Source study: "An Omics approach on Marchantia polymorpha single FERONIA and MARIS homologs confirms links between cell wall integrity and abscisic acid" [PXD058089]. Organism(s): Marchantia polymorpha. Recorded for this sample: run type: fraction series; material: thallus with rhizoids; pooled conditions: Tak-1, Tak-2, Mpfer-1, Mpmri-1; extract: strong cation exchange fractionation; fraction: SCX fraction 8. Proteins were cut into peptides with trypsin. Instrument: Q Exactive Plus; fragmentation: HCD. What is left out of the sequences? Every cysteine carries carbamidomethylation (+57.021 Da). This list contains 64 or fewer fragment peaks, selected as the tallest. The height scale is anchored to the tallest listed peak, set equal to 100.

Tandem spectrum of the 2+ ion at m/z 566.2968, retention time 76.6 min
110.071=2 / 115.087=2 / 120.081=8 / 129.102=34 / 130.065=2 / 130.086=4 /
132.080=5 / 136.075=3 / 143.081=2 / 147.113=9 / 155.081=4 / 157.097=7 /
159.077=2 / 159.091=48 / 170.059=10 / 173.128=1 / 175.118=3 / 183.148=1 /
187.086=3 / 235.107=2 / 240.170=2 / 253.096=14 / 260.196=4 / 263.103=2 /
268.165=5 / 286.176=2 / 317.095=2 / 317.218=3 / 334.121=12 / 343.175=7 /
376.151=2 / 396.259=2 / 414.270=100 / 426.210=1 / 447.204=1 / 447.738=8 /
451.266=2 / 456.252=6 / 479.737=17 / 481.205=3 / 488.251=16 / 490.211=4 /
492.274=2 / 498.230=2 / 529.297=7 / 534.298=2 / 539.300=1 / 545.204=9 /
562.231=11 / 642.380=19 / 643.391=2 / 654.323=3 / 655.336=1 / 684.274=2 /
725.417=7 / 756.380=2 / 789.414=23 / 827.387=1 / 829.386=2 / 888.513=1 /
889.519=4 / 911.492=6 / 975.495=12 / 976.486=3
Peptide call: GVWM[+15.9949]LDPGIK (99%)
Molecular formula: C52H82N12O14S | Calculated monoisotopic mass: 1130.5794 Da | Error: -0.3 ppm | Matched intensity: 77%
Interpreted peaks: 147.113 -> y1 +K; 260.196 -> y2 +I; 317.218 -> y3 +G; 414.270 -> y4 +P; 529.297 -> y5 +D; 642.380 -> y6 +L; 789.414 -> y7 +M[+15.9949]; 975.495 -> y8 +W; 488.251 -> y8 2+; 157.097 -> b2 +GV; 343.175 -> b3 +W; 490.211 -> b4 +M[+15.9949]; 130.086 -> y1-NH3; 396.259 -> y4-H2O; 725.417 -> y7-CH4SO; 911.492 -> y8-CH4SO; 456.252 -> y8-CH4SO 2+; 479.737 -> y8-NH3 2+; 426.210 -> b4-CH4SO; 539.300 -> b5-CH4SO; 654.323 -> b6-CH4SO; 129.102 -> a2; 534.298 -> prec-CH4SO 2+; 155.081 -> int(PG); 268.165 -> int(PGI); 334.121 -> int(WM[+15.9949]); 376.151 -> int(M[+15.9949]LD); 447.204 -> int(WM[+15.9949]L); 562.231 -> int(WM[+15.9949]LD); 159.091 -> Imm-W